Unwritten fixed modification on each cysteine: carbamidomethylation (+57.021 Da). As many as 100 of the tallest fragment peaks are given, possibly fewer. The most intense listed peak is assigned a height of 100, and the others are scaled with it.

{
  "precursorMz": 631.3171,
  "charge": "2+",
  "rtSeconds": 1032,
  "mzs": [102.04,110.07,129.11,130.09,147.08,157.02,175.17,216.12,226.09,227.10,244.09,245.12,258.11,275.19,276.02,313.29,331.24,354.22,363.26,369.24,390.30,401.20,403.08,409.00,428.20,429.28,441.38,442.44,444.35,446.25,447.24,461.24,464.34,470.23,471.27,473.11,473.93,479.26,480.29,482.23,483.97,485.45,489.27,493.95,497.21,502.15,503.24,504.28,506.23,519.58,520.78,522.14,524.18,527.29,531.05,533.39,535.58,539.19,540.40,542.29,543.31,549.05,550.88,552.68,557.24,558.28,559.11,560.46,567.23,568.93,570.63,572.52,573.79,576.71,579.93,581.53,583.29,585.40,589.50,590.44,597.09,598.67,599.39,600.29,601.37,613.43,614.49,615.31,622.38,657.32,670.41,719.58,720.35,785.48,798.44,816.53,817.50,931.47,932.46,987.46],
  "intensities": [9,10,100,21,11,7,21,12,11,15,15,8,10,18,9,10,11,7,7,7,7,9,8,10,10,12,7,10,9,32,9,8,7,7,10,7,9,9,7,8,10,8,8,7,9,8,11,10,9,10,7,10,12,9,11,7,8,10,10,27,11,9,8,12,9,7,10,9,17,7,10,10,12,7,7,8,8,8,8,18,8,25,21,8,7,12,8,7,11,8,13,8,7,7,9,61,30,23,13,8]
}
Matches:
- DSKDPESLDKK: 98%
Chemical formula: C52H88N14O22
Calculated mass: 1260.6198 Da
Matched intensity: 36%
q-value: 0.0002
Protein: Microtubule-associated protein (Map4, A0A0G2JFH2)
Organism: Mus musculus
Measured neutral mass: 1260.620 Da
Residues the ladder does not order: D1-K3
Fragment assignments: 147.08 is y1 | 275.19 is y2 | 390.30 is y3 | 503.24 is y4 | 590.44 is y5 | 719.58 is y6 | 816.53 is y7 | 409.00 is y7++ | 931.47 is y8 | 331.24 is b3 | 446.25 is b4 | 987.46 is b9 | 129.11 is y1-H2O | 313.29 is b3-H2O | 428.20 is b4-H2O | 429.28 is b4-NH3 | 175.17 is a2 | 622.38 is parent-H2O++ | 447.24 is b4 isotope | 817.50 is y7 isotope | 932.46 is y8 isotope

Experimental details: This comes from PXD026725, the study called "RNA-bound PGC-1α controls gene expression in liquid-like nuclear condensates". The sample was obtained from Mus musculus. The peptides result from digestion with trypsin. Fragment tolerance: 0.5 m/z.